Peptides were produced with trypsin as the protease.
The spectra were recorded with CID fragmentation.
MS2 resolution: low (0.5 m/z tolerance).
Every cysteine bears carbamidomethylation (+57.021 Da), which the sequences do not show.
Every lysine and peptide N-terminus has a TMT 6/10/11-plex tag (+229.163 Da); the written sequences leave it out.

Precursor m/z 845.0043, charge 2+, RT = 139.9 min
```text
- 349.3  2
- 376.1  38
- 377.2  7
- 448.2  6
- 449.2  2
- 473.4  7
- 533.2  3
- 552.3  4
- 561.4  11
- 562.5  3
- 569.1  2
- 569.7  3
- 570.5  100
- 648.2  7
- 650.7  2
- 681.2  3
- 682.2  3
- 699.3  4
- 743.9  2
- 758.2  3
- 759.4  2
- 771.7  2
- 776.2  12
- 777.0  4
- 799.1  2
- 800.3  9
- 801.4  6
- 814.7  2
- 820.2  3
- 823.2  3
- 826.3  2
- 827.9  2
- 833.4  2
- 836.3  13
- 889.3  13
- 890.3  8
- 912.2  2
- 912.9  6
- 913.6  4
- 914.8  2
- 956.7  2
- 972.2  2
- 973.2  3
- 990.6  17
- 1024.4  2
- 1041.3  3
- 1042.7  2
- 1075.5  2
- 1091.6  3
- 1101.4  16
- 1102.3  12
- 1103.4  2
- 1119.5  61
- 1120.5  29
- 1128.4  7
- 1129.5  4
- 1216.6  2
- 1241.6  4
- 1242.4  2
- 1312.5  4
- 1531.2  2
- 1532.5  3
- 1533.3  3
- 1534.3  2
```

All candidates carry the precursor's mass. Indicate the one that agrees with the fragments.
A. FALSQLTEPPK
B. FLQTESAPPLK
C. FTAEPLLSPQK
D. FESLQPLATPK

Select A (FALSQLTEPPK). Matched b and y ions stand at 18 for A, 4 for B, 6 for C and 6 for D.

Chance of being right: 99%
Ions assigned: y1 376.1 | b2 448.2 | b2 13C 449.2 | y2 473.4 | a3 533.2 | y3-H2O 552.3 | b3 561.4 | b3 13C 562.5 | y3 570.5 | b4 648.2 | y4-H2O 681.2 | y4 699.3 | b5-H2O 758.2 | b5 776.2 | y5 800.3 | y5 13C 801.4 | b6 889.3 | b6 13C 890.3 | y6 913.6 | b7 990.6 | y7-NH3 1024.4 | a8 1091.6 | b8-H2O 1101.4 | b8-H2O 13C 1102.3 | b8 1119.5 | b8 13C 1120.5 | y8 1128.4 | y8 13C 1129.5 | b9 1216.6 | y9 1241.6 | y9 13C 1242.4